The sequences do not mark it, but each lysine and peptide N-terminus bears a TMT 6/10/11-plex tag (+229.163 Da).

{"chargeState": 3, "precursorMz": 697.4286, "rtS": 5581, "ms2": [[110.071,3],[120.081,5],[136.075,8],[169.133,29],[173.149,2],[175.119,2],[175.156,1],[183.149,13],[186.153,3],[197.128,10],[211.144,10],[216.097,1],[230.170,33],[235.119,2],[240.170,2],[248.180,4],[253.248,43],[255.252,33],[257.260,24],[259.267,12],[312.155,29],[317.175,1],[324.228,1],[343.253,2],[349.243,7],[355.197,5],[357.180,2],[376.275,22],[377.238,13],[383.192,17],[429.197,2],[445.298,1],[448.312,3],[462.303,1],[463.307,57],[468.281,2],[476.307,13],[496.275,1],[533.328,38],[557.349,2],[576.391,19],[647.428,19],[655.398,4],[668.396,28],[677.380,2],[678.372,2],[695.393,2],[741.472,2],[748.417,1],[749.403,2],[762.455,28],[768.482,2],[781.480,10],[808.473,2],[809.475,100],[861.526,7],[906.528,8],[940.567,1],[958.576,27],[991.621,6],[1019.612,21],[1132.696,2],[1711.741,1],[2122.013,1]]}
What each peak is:
376.275 → y1
463.307 → y2
576.391 → y3
647.428 → y4
762.455 → y5
861.526 → y6
958.576 → y7
377.238 → b1
476.307 → b2
533.328 → b3
809.475 → b5
906.528 → b6
1019.612 → b7
1132.696 → b8
445.298 → y2-H2O
940.567 → y7-H2O
349.243 → a1
448.312 → a2
781.480 → a5
991.621 → a7
169.133 → int PV-CO
183.149 → int LP-CO
197.128 → int PV
211.144 → int LP
312.155 → int PVD
324.228 → int LPL
383.192 → int PVDA
496.275 → int PVDAI
120.081 → imm(F)
136.075 → imm(Y)
230.170 → cleaved tag
Call: FVGYLPLIPVDAISK
Match probability: 99%
Elemental formula: C96[13C]8H166N18[15N]2O24
Theoretical neutral mass: 2089.2593 Da
Error: +2.2 ppm
Explained intensity: 74%
Bonds covered: 13 of 14
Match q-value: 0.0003
Organism: Pisum sativum

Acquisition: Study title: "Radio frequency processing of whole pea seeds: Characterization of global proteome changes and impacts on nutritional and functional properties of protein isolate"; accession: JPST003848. Sample origin: Lathyrus oleraceus subsp. oleraceus. Sample details: material: seed protein isolate. The digestion used trypsin. Spectra from Q Exactive.